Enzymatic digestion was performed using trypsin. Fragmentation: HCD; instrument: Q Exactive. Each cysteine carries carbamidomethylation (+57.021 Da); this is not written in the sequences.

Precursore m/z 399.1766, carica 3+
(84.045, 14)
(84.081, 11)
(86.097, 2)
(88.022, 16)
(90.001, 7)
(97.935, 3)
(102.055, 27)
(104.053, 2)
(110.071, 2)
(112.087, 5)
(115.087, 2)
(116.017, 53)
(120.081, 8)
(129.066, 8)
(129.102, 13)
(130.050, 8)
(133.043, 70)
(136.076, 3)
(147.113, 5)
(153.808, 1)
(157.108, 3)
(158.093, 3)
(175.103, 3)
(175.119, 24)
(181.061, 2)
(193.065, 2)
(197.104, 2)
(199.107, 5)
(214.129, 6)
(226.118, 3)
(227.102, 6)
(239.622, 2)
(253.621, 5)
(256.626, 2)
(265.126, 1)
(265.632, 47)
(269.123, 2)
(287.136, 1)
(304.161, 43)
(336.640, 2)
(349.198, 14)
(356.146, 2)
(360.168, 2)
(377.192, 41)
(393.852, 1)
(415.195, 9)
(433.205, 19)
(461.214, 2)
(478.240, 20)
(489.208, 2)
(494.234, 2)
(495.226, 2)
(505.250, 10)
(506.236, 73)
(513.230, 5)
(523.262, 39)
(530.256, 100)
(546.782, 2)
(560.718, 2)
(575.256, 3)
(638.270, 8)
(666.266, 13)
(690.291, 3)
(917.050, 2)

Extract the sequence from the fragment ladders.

Neutral precursor mass: 1194.508 Da, from m/z 399.1766 at charge 3+.

Beginning at water plus a proton (19.018), read the y ions from the C-terminus:
y1 175.119: +156.101 = R
y2 304.161: +129.042 = E
y3 433.205: +129.044 = E
y4 530.256: +97.051 = P
y5 690.291: +160.035 = C(+57.02)
Beyond the last y ion, up to the whole peptide (MH+): 505.22 = a gap that this step does not resolve

Series: b; read from: N-terminus; start: a proton (1.007):
b2 214.129: +213.122 = possibly G + R, or N + V
b3 377.192: +163.063 = Y
b4 506.236: +129.044 = E
b5 666.266: +160.030 = C(+57.02)

These steps get as far as (213.122 Da)YECPEER, leaving the gaps open.

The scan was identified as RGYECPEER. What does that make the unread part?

RG accounts for the 213.122 gap (calc. 213.123).
The peptide's calculated mass is 1194.509 Da.

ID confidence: confident
Fragment annotation:
175.119  y1
304.161  y2
433.205  y3
530.256  y4
265.632  y4(2+)
690.291  y5
214.129  b2
377.192  b3
506.236  b4
253.621  b4(2+)
666.266  b5
157.108  y1-H2O
158.093  y1-NH3
287.136  y2-NH3
415.195  y3-H2O
513.230  y4-NH3
256.626  y4-H2O(2+)
336.640  y5-H2O(2+)
197.104  b2-NH3
360.168  b3-NH3
489.208  b4-NH3
349.198  a3
478.240  a4
638.270  a5
199.107  internal-PE-CO
227.102  internal-PE
356.146  internal-PEE
84.045  imm(E-H2O)
102.055  imm(E)
112.087  imm(R-NH3)
133.043  imm(C(cam))
136.076  imm(Y)